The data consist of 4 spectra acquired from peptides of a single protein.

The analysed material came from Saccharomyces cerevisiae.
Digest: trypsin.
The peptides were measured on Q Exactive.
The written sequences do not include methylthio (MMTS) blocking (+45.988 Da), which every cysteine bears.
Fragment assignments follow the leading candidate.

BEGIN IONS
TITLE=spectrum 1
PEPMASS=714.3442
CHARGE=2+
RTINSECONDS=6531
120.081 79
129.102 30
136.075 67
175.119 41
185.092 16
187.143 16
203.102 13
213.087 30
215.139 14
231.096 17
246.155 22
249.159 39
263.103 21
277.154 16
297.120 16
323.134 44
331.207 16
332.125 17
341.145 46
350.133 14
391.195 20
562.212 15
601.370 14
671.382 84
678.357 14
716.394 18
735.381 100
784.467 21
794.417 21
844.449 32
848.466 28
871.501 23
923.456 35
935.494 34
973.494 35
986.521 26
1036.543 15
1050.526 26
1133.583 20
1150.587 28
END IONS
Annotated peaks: 175.119 -> y1 | 331.207 -> y3 | 678.357 -> y6 | 735.381 -> y7 | 848.466 -> y8 | 935.494 -> y9 | 1050.526 -> y10 | 231.096 -> b2 | 671.382 -> y7-CH4SO | 784.467 -> y8-CH4SO | 871.501 -> y9-CH4SO | 986.521 -> y10-CH4SO | 213.087 -> b2-H2O | 562.212 -> b5-H2O | 203.102 -> a2 | 332.125 -> internal-FDS-H2O | 350.133 -> internal-FDS | 120.081 -> imm. F
Plausible peptides:
1. ETFDSLGSLM[Oxidation]GVR [confident]

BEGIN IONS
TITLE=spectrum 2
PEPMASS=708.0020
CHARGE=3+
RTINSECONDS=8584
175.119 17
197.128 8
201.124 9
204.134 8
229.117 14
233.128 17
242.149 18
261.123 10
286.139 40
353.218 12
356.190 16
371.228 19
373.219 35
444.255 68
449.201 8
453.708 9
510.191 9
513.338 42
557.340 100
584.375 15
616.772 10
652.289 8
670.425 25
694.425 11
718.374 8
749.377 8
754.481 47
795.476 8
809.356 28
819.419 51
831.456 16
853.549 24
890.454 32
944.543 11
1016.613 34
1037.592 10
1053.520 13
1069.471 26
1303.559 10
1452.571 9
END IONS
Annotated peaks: 175.119 -> y1 | 373.219 -> y3 | 444.255 -> y4 | 557.340 -> y5 | 670.425 -> y6 | 819.419 -> y7 | 890.454 -> y8 | 1053.520 -> y9 | 809.356 -> b6 | 453.708 -> b7^2+ | 1069.471 -> b8 | 616.772 -> b9^2+ | 652.289 -> b10^2+ | 1452.571 -> b11 | 356.190 -> y3-NH3 | 233.128 -> internal-PY-CO | 261.123 -> internal-PY | 510.191 -> internal-HDQE
Plausible peptides:
1. LWHDQEPYYACILAPTR [confident]

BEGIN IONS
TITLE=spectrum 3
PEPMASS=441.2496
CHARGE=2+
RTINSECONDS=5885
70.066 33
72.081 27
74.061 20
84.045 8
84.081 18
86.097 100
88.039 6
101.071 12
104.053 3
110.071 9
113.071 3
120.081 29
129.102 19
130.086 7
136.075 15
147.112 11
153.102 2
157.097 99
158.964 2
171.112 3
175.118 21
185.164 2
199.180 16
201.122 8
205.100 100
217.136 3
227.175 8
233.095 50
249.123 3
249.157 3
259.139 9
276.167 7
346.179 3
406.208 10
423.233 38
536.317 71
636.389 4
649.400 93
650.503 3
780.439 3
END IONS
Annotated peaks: 175.118 -> y1 | 276.167 -> y2 | 423.233 -> y3 | 536.317 -> y4 | 649.400 -> y5 | 780.439 -> y6 | 233.095 -> b2 | 346.179 -> b3 | 259.139 -> y2-NH3 | 406.208 -> y3-NH3 | 74.061 -> a1 | 205.100 -> a2 | 199.180 -> internal-II-CO | 227.175 -> internal-II | 249.123 -> internal-FT | 86.097 -> imm. L/I | 104.053 -> imm. M | 120.081 -> imm. F
Plausible peptides:
1. TMIIFTR [confident]

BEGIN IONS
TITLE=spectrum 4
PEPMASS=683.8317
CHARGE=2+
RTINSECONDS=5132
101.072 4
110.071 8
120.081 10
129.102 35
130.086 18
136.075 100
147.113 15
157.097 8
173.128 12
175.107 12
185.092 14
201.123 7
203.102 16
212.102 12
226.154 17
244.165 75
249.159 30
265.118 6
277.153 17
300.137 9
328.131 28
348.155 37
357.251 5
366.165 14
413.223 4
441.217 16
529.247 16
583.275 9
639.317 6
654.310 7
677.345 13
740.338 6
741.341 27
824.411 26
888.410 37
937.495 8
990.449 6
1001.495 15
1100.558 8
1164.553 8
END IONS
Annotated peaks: 147.113 -> y1 | 583.275 -> y5 | 654.310 -> y6 | 741.341 -> y7 | 888.410 -> y8 | 1001.495 -> y9 | 1164.553 -> y10 | 203.102 -> b2 | 366.165 -> b3 | 129.102 -> y1-H2O | 130.086 -> y1-NH3 | 677.345 -> y7-CH4SO | 824.411 -> y8-CH4SO | 937.495 -> y9-CH4SO | 1100.558 -> y10-CH4SO | 185.092 -> b2-H2O | 348.155 -> b3-H2O | 175.107 -> a2 | 249.159 -> internal-YL-CO | 265.118 -> internal-TY | 277.153 -> internal-YL | 120.081 -> imm. F | 136.075 -> imm. Y
Plausible peptides:
1. TTYLFSATM[Oxidation]TSK [confident]

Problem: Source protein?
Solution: ATP-dependent rRNA helicase RRP3 (RRP3, P38712).

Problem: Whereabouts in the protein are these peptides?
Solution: LWHDQEPYYACILAPTR (143-159), ETFDSLGSLMGVR (167-179), TTYLFSATMTSK (258-269), TMIIFTR (323-329).

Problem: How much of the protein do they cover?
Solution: Of the 501 residues in the protein, the peptides cover 49, or 10%.